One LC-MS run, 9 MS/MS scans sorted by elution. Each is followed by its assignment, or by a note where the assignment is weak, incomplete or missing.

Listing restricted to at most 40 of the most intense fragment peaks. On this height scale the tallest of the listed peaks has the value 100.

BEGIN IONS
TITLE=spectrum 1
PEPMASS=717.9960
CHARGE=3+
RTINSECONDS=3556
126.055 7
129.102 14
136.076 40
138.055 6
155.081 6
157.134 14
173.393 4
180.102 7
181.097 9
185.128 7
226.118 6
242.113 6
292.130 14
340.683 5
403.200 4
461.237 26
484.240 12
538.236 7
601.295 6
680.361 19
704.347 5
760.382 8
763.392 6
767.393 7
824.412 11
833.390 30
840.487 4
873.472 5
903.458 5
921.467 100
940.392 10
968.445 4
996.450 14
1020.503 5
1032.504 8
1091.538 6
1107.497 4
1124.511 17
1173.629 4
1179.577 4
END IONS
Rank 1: GVC(cam)VH(ox)GNAEYQPGSPVYSSK, 35%
Neutral mass: 2150.966 Da
Marked peaks: 129.102 a2, 136.076 imm Y, 155.081 internal PG, 226.118 internal QP, 242.113 internal PGS, 292.130 internal YQ, 340.683 y6++, 461.237 y9++, 484.240 y4, 601.295 internal PGSPVY, 680.361 y6, 767.393 y7, 824.412 y8, 903.458 y9-H2O, 921.467 y9, 940.392 b9, 1032.504 y10-NH3

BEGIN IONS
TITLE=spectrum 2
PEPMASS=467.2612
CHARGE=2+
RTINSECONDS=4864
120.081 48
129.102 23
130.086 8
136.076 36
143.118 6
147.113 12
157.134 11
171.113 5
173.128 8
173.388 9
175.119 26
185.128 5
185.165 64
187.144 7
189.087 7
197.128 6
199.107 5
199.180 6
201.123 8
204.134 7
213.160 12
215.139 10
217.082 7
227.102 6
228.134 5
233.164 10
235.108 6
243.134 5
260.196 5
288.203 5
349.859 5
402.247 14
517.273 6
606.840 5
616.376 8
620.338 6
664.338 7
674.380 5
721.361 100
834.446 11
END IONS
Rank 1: VIGFD(me)NVR, 60%; else VIGFDNVR(me), 5%
The peaks do not settle the modification site.
Neutral mass: 932.508 Da
Marked peaks for the leading candidate: 120.081 imm F, 143.118 internal IG-CO, 171.113 internal IG, 175.119 y1, 185.165 a2, 213.160 b2, 517.273 y4, 664.338 y5, 721.361 y6, 834.446 y7

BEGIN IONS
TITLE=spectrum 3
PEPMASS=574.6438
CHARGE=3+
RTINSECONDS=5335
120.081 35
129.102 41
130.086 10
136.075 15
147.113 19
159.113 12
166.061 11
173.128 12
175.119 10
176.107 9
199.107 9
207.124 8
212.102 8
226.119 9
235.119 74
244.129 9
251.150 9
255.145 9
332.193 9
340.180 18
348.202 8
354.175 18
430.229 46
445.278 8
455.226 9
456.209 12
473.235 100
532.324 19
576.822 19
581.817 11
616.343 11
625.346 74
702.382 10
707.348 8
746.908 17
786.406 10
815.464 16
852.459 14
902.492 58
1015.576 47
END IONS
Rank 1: (carb)-SVKDPHLSLEQLGQK, 90%
Calculated mass: 1720.9108 Da | Precursor error: -0.7 ppm | Explained intensity: 71% | Neutral mass: 1720.910 Da
Marked peaks: 129.102 y1-H2O, 130.086 y1-NH3, 147.113 y1, 207.124 internal PH-CO, 212.102 b2-H2O, 235.119 internal PH, 244.129 internal KD, 251.150 internal HL, 332.193 y3, 348.202 internal PHL, 354.175 b6++, 445.278 y4, 455.226 b4-H2O, 456.209 b4-NH3, 473.235 b4, 576.822 y10++, 616.343 y11-H2O++, 625.346 y11++, 702.382 y6, 707.348 b6, 746.908 y13++, 815.464 y7, 902.492 y8, 1015.576 y9

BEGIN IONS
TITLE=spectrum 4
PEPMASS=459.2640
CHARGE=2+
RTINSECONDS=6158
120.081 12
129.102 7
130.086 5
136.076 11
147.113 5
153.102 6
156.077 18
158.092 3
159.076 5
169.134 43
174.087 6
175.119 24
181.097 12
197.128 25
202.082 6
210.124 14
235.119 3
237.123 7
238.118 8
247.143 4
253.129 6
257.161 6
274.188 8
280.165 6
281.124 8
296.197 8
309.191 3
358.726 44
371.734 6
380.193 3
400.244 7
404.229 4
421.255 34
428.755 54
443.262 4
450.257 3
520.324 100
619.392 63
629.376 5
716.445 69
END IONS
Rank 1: (carb)-GTPVVFVR, 85%
Calculated mass: 916.5131 Da | Precursor error: +0.4 ppm | Explained intensity: 73% | Neutral mass: 916.513 Da
Marked peaks: 120.081 imm F, 158.092 y1-NH3, 169.134 internal PV-CO, 174.087 a2, 175.119 y1, 197.128 internal PV, 202.082 b2, 247.143 internal VF, 257.161 y2-NH3, 274.188 y2, 281.124 b3-H2O, 296.197 internal PVV, 358.726 y6++, 380.193 b4-H2O, 400.244 y7-H2O++, 404.229 y3-NH3, 421.255 y3, 443.262 internal PVVF, 450.257 p-H2O++, 520.324 y4, 619.392 y5, 716.445 y6

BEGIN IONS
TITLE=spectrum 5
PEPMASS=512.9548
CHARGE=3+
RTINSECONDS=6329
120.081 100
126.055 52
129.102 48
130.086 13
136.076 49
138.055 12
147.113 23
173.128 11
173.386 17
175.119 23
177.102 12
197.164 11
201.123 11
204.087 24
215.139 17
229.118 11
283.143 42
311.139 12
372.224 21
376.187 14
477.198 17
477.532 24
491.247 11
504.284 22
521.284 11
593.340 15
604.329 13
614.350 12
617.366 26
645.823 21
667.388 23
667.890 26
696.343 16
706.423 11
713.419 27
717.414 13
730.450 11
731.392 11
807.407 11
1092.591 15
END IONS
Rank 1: no confident match
Neutral mass: 1535.843 Da

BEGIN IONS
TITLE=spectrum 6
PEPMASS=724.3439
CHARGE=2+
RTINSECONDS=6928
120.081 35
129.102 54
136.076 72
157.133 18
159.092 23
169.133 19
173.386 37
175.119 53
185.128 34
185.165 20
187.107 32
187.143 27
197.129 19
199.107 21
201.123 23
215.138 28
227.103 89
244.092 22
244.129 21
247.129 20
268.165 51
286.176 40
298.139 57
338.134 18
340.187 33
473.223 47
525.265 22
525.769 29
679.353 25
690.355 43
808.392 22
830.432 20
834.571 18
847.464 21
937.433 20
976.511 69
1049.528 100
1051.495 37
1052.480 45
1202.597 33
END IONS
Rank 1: SD(-h2o)LVNEEATGQFR, 60%; else S(-h2o)DLVNEEATGQFR, 30%
The peaks do not settle the modification site.
Neutral mass: 1446.673 Da
Marked peaks for the leading candidate: 120.081 imm F, 175.119 y1, 298.139 b3, 679.353 y6, 808.392 y7, 937.433 y8, 1051.495 y9

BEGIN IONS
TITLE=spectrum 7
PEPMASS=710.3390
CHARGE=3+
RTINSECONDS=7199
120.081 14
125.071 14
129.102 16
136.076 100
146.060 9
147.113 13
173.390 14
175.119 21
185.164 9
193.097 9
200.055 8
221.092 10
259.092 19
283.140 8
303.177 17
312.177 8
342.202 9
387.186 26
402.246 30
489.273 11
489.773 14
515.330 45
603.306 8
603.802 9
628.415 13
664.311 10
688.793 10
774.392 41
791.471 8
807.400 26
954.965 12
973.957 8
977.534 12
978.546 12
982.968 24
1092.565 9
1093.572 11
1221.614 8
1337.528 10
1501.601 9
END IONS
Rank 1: YGGTEVHYEGEDYLIVGAR isolated at M+1, 99%
Calculated mass: 2126.9909 Da | Explained intensity: 53% | Neutral mass: 2127.995 Da (M+1 peak)
Marked peaks: 136.076 imm Y, 175.119 y1, 193.097 a2, 221.092 b2, 303.177 y3, 387.186 internal GTEV, 402.246 y4, 515.330 y5, 628.415 y6, 791.471 y7, 973.957 y18-H2O++, 982.968 y18++, 1092.565 y10, 1093.572 y10 13C, 1221.614 y11, 1337.528 b12

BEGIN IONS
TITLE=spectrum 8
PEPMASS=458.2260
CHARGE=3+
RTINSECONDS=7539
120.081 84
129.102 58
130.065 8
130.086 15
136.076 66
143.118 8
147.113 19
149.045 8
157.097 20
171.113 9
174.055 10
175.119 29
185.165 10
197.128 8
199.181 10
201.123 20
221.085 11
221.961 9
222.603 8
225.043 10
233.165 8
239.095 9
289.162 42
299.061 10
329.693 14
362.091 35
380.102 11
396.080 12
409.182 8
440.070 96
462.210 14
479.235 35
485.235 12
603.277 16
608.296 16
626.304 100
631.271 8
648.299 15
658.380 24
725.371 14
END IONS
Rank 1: LGAENYVFW(kyn)GGR, 90%
Calculated mass: 1371.6571 Da | Precursor error: -0.7 ppm | Explained intensity: 47% | Neutral mass: 1371.656 Da
Marked peaks: 120.081 imm F, 136.076 imm Y, 143.118 a2, 171.113 b2, 175.119 y1, 289.162 y3, 462.210 y4-NH3, 479.235 y4, 485.235 b5, 626.304 y5, 631.271 b6-NH3, 648.299 b6, 725.371 y6

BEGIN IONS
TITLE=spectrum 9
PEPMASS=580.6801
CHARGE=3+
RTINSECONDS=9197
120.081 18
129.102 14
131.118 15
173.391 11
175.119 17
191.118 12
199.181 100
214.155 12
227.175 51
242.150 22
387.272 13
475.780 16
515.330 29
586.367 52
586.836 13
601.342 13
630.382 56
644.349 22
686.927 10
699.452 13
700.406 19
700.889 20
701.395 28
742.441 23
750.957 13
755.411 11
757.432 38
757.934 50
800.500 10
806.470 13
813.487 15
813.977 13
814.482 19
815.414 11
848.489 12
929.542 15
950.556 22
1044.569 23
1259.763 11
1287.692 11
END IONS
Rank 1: ILLIDS(fo)KILLVDNSR, 85%
Calculated mass: 1739.0193 Da | Precursor error: -0.5 ppm | Explained intensity: 45% | Neutral mass: 1739.018 Da
Marked peaks: 175.119 y1, 199.181 a2, 227.175 b2, 586.836 y10++, 644.349 y11++, 700.889 y12++, 701.395 y12++ 13C, 757.432 y13++, 757.934 y13++ 13C, 813.977 y14++, 814.482 y14++ 13C, 929.542 y8, 1287.692 y11

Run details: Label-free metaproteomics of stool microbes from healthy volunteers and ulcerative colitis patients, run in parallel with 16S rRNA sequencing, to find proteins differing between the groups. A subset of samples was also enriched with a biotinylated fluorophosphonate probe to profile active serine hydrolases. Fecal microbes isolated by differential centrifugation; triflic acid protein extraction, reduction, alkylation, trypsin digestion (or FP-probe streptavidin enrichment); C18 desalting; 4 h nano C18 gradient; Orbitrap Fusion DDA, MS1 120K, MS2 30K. Sample details: organism: human gut microbiota; material: fecal microbes (stool). For digestion, trypsin was used. Recorded with HCD fragmentation (instrument: Orbitrap Fusion).